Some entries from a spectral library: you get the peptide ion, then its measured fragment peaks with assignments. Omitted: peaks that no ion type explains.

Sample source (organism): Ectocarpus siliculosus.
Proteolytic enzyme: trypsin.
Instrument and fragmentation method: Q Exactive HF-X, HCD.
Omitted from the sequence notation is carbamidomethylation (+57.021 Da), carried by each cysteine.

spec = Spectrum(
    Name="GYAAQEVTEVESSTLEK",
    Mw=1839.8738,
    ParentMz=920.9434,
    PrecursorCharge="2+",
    peaks=[(136.076,352,"Imm-Y"),(147.113,112,"y1"),(193.097,376,"a2"),(221.092,655,"b2"),(271.140,174,"int AAQ"),(292.129,999,"b3"),(329.145,146,"int AQE"),(363.166,286,"b4"),(490.290,116,"y4"),(577.321,118,"y5"),(620.269,153,"b6"),(664.352,293,"y6"),(730.861,124,"y13-18(2+)"),(793.394,385,"y7"),(892.461,362,"y8"),(1021.503,308,"y9"),(1122.552,905,"y10"),(1160.511,469,"b11-17"),(1221.621,533,"y11"),(1350.662,483,"y12"),(1461.703,132,"y13-17"),(1478.718,186,"y13")]
)
Assignment confidence: 0.99

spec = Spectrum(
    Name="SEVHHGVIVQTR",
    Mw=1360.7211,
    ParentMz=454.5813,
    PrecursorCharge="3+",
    peaks=[(102.055,167,"Imm-E"),(110.072,645,"Imm-H"),(158.092,206,"y1-17"),(175.119,873,"y1"),(189.087,854,"a2"),(217.082,526,"b2"),(276.168,171,"y2"),(324.147,157,"b6(2+)"),(341.222,155,"int IVQ"),(373.682,165,"b7(2+)"),(387.198,191,"y3-17"),(404.226,753,"y3"),(503.294,999,"y4"),(523.797,256,"y9(2+)"),(573.332,170,"y10(2+)"),(616.379,648,"y5"),(647.286,318,"b6"),(746.359,339,"b7"),(772.468,514,"y7"),(859.445,129,"b8"),(909.531,349,"y8")]
)
Assignment confidence: 0.99

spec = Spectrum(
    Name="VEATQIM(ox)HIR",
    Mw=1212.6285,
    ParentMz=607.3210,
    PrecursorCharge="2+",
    peaks=[(86.097,301,"Imm-L/I"),(101.071,105,"Imm-Q"),(102.055,94,"Imm-E"),(110.072,218,"Imm-H"),(158.092,122,"y1-17"),(175.119,999,"y1"),(201.123,449,"a2"),(229.118,557,"b2"),(288.203,295,"y2"),(300.155,106,"b3"),(425.261,132,"y3"),(457.747,110,"y7(2+)"),(493.267,139,"y8(2+)"),(557.785,128,"y9(2+)"),(572.293,122,"y4"),(575.318,94,"prec-64(2+)"),(621.385,93,"y5-64"),(685.379,93,"y5"),(813.446,158,"y6"),(914.486,138,"y7"),(985.511,456,"y8")]
)
Assignment confidence: 0.99

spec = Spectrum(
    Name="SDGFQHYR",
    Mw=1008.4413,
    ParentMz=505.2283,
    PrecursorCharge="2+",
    peaks=[(88.040,254,"Imm-D"),(101.072,273,"Imm-Q"),(110.072,495,"Imm-H"),(120.081,668,"Imm-F"),(136.076,420,"Imm-Y"),(175.072,213,"a2"),(175.119,999,"y1"),(203.066,262,"b2"),(260.088,260,"b3"),(338.183,383,"y2"),(404.199,430,"y6(2+)"),(475.242,429,"y3"),(496.220,286,"prec-18(2+)"),(603.301,422,"y4"),(807.389,265,"y6")]
)
Assignment confidence: 0.99